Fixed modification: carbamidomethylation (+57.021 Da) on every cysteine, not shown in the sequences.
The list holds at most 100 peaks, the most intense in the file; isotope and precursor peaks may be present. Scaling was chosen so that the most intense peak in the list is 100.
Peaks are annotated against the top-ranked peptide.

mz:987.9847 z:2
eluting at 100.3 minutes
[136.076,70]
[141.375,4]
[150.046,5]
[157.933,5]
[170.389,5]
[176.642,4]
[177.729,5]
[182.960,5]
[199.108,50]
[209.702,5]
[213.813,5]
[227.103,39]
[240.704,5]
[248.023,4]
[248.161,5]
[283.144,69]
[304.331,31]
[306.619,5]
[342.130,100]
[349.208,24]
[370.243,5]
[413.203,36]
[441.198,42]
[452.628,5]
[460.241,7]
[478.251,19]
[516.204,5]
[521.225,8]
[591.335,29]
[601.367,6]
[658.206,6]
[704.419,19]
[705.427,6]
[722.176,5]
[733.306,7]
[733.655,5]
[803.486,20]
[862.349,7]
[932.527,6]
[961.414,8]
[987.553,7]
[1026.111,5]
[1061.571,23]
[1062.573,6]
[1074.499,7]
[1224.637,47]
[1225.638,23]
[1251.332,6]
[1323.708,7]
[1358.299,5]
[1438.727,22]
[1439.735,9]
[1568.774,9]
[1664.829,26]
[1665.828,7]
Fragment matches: {"248.16": "y2", "349.21": "y3", "478.25": "y4", "591.34": "y5", "704.42": "y6", "803.49": "y7", "932.53": "y8", "1061.57": "y9", "1224.64": "y10", "1323.71": "y11", "1438.73": "y12", "1664.83": "y14", "460.24": "y4-H2O", "283.14": "a2", "199.11": "PE-CO internal", "227.10": "PE internal", "342.13": "PED internal", "441.20": "PEDV internal", "521.23": "VYEE internal", "733.31": "PEDVYE internal", "136.08": "immonium Y", "705.43": "y6 iso1", "1062.57": "y9 iso1", "1225.64": "y10 iso1", "1439.74": "y12 iso1", "1665.83": "y14 iso1"}
Match: FYPEDVYEEVILETTK, secure
Modified residues: none | Formula: C92H135N17O31 | Mass error: +2.0 ppm | Share of listed intensity explained: 76% | Bond coverage: 12 of 15 | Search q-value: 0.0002

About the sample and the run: The proteins had been digested by trypsin. Source instrument: Q Exactive.